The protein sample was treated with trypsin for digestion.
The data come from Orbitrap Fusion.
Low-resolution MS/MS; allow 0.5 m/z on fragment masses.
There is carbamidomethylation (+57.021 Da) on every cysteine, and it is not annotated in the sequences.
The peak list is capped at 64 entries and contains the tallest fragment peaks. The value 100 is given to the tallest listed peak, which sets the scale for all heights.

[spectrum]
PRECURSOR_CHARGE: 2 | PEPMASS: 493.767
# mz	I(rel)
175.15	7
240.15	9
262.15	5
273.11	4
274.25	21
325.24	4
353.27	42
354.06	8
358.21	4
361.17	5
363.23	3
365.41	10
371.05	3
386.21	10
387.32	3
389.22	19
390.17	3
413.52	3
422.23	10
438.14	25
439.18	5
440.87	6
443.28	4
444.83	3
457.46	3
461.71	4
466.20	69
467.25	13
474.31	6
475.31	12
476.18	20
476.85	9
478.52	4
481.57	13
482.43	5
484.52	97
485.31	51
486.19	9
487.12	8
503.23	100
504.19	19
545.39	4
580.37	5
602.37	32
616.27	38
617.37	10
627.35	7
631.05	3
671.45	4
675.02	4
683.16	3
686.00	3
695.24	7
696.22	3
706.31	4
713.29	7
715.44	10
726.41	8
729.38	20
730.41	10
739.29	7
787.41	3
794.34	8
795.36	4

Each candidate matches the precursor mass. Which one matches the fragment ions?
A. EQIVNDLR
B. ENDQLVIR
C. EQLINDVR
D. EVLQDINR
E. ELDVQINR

It's C: EQLINDVR. Matched b and y ions: 5 for A, 3 for B, 10 for C, 1 for D and 3 for E.

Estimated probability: 99%
Ion assignments: 503.23 y_4 | 484.52 p-18^2 | 466.20 b_4-18 | 353.27 b_3-18 | 616.27 y_5 | 274.25 y_2 | 729.38 y_6 | 504.19 y_4 isotope | 389.22 y_3 | 730.41 y_6 isotope | 617.37 y_5 isotope | 365.41 y_6^2 | 240.15 b_2-18 | 794.34 b_7-18 | 695.24 b_6-18 | 175.15 y_1 | 713.29 b_6 | 580.37 b_5-18 | 390.17 y_3 isotope